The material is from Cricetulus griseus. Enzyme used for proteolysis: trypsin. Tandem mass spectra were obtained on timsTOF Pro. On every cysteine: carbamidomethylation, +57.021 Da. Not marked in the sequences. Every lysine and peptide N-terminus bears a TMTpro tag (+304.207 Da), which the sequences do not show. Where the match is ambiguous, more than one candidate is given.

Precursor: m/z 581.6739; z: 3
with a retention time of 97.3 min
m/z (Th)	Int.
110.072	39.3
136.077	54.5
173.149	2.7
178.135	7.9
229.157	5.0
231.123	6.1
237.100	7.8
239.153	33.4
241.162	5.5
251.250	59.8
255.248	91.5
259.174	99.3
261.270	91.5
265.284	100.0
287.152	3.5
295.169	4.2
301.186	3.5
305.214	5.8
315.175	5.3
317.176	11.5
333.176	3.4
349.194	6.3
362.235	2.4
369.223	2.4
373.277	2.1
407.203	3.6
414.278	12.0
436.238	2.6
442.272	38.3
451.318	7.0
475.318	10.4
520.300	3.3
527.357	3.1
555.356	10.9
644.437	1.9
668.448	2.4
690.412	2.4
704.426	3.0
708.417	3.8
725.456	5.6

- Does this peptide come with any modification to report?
  No.

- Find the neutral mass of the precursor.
  The value is 1742.000 Da, the product of (m/z − 1.00728) and 3.

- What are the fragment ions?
  451.32 = y1 +K, 708.42 = y3 +EQ, 442.27 = b1 +H, 555.36 = b2 +I, 725.46 = b4 +IG, 690.41 = y3-18, 414.28 = a1, 527.36 = a2, 110.07 = imm H, 136.08 = imm Y, 305.21 = whole tag

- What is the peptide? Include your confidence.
  * HIIGYFEQK (almost certain)

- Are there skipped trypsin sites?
  Missed sites: 0.

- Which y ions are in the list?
  y1 and y3.

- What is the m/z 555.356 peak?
  The annotation at m/z 555.356 is b2, which stands for the first 2 residues (HI), charge 1+.